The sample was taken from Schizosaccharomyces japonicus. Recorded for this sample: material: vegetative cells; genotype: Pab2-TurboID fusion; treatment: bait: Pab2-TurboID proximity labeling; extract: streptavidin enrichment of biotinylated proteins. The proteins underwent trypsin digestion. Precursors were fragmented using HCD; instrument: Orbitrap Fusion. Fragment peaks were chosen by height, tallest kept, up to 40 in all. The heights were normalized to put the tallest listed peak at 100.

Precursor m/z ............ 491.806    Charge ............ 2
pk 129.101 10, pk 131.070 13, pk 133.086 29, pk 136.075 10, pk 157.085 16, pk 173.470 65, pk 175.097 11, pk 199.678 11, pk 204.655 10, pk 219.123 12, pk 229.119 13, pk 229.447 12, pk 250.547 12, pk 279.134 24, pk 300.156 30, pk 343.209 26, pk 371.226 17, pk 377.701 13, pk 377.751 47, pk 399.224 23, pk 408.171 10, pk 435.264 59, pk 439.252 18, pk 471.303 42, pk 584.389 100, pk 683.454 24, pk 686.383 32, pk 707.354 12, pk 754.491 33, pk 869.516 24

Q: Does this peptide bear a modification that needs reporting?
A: No, none to report.

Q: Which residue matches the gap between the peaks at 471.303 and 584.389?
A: Delta = 113.086; match: leucine or isoleucine (L/I) (residue mass 113.084).

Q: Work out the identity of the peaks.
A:
229.119  b2
300.156  b3
343.209  y3
371.226  a4
377.751  y7^2
399.224  b4
435.264  y8^2
471.303  y4
584.389  y5
683.454  y6
754.491  y7
869.516  y8

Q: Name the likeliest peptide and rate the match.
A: IDAVLKPAR (confidence 99%)

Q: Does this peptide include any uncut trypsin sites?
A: None.